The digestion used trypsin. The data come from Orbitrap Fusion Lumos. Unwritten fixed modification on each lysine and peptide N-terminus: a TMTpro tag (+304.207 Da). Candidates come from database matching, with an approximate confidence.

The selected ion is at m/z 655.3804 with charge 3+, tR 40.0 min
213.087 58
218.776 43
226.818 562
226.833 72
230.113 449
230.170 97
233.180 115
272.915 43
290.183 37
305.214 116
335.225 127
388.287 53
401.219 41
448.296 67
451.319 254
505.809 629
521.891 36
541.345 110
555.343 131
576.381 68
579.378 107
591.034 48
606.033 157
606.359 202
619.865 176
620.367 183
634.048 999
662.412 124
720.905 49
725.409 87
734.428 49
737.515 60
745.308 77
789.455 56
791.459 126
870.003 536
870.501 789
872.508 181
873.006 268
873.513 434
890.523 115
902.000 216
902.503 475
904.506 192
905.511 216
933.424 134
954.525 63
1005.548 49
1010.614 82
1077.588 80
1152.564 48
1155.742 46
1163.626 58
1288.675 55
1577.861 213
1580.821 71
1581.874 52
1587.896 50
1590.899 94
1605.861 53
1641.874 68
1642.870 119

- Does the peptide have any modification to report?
  Yes, the peptide carries oxidation on M7.

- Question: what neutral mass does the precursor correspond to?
  By the relation M = (m/z − 1.00728) × 3, M is 1963.119 Da.

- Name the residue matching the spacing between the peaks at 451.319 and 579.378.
  A gap of 128.059 fits glutamine (Q), residue mass 128.059.

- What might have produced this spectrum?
  KSADVEM(ox)QK
Assignment confidence: confident

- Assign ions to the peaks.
  cleaved tag 305.214
b(3)(2+) 448.296
y(1) 451.319
b(4)(2+) 505.809
b(5)(2+) 555.343
y(2) 579.378
b(6)(2+) 619.865
b(6)(2+)+i 620.367
prec-64(3+) 634.048
y(3)-64 662.412
b(1) 737.515
y(4)-64 791.459
y(5)-64 890.523
y(5) 954.525
y(6)-64 1005.548
b(4) 1010.614
y(8)-64 1163.626

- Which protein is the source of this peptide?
  ATP-dependent Clp protease ATP-binding subunit ClpX (clpX, Q6MH12), residues 104 to 112.

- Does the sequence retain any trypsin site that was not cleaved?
  1 altogether: after K1.

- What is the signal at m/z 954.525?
  The ion observed at m/z 954.525 is y(5). It represents the last 5 residues (VEMQK), charge 1+.

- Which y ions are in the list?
  y1, y2 and y5.